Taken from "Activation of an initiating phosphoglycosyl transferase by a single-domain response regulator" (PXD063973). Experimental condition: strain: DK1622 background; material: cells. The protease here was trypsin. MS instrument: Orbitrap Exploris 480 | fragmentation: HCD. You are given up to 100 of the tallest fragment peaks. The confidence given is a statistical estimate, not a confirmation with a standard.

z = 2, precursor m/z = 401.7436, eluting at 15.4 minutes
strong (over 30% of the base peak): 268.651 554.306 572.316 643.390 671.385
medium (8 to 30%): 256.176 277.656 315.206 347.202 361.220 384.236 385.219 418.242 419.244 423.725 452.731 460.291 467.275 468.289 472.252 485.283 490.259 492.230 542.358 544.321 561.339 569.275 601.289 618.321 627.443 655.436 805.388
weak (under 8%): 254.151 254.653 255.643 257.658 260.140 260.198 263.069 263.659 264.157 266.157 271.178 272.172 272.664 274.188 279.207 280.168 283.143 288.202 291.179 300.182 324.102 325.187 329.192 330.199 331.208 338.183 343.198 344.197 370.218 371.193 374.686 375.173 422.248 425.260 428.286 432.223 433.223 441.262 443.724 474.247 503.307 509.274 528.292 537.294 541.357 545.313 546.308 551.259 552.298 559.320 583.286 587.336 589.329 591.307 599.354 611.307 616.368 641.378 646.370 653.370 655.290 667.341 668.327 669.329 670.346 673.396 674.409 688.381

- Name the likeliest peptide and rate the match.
  1. RVQTSVL 98%

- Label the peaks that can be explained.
  256.176 (b2), 277.656 (b5-18(2+)), 384.236 (b3), 419.244 (y4), 467.275 (b4-18), 485.283 (b4), 544.321 (a5), 554.306 (b5-18), 572.316 (b5), 643.390 (a6), 646.370 (y6), 653.370 (b6-18), 671.385 (b6)

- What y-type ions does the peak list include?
  y4 and y6.

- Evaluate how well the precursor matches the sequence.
  Calculated m/z: 401.7427; error: +2.2 ppm.

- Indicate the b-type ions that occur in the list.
  b2, b3, b4, b5 and b6.